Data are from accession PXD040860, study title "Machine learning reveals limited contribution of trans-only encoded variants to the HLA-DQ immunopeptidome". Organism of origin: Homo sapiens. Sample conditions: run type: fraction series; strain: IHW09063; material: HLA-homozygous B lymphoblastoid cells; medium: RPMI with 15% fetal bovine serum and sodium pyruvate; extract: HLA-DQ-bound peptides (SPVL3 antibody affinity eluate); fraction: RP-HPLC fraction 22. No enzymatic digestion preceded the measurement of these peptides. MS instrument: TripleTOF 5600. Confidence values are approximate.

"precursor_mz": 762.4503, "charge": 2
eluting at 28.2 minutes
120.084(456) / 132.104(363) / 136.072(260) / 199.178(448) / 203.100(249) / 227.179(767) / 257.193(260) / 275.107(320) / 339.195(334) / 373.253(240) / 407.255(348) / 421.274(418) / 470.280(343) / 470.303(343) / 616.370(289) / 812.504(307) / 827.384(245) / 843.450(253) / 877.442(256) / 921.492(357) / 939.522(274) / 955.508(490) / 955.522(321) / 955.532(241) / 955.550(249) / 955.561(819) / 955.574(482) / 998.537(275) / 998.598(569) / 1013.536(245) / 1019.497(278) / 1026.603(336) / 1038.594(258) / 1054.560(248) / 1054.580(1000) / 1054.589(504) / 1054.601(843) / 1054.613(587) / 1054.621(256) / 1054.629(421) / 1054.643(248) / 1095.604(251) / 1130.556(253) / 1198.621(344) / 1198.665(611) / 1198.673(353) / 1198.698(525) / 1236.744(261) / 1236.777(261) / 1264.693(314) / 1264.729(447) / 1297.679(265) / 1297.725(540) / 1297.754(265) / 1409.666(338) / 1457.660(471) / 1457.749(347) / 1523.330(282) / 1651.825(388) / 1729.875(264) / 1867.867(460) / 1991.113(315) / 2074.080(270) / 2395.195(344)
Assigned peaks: y1+ +I (132.104) | y4+ +IGA (373.253) | y5+ +P (470.303) | y10+ (998.537) | y12+ +AE (1198.621) | y13+ +V (1297.725) | b2+ +IL (227.179) | b9+ (955.522) | b10+ +V (1054.589) | b12+ +PI (1264.729) | a2+ (199.178) | a10+ (1026.603) | a12+ (1236.744)
Hits:
  ILVAEGTRDVPIGAI (prob. 99%)
Calculated mass: 1522.8719 Da
Precursor mass error: +9.3 ppm
Cleavages seen: 8 of 14
Species: Homo sapiens
Order taken from the database: A4-E5, G6-D9, G13-A14